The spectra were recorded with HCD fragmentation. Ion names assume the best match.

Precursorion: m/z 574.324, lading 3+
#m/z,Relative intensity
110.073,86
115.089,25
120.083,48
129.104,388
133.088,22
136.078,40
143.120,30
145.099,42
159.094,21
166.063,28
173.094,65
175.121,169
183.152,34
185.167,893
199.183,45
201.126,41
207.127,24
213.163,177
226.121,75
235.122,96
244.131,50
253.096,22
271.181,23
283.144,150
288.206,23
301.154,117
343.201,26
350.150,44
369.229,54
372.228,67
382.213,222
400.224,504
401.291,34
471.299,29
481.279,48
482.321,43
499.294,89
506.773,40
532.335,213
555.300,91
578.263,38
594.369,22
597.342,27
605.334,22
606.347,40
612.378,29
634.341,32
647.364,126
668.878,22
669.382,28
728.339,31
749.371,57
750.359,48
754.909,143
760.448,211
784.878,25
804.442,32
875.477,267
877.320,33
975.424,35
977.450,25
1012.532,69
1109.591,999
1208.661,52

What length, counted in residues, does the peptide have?
It has 15 residues.

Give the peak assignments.
1109.591 = y9, 185.167 = a2, 400.224 = int(VGDK), 875.477 = y7, 532.335 = y4, 760.448 = y6, 213.163 = b2, 175.121 = y1, 754.909 = y13 2+, 647.364 = y5, 301.154 = int(GDK), 235.122 = int(PH), 555.300 = y9 2+, 110.073 = imm H, 1012.532 = y8, 1208.661 = y10, 244.131 = int(DK), 350.150 = int(PHD), 506.773 = y8 2+, 578.263 = int(PHDLD), 401.291 = y3, 804.442 = y14 2+, 612.378 = b6, 669.382 = y11 2+ iso1, 343.201 = int(DKV), 207.127 = int(PH-CO), 271.181 = y2-NH3, 288.206 = y2, 668.878 = y11 2+, 594.369 = b6-H2O, 253.096 = int(HD)

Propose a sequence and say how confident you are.
LVGDKVPHDLDMLLR (confidence 99%)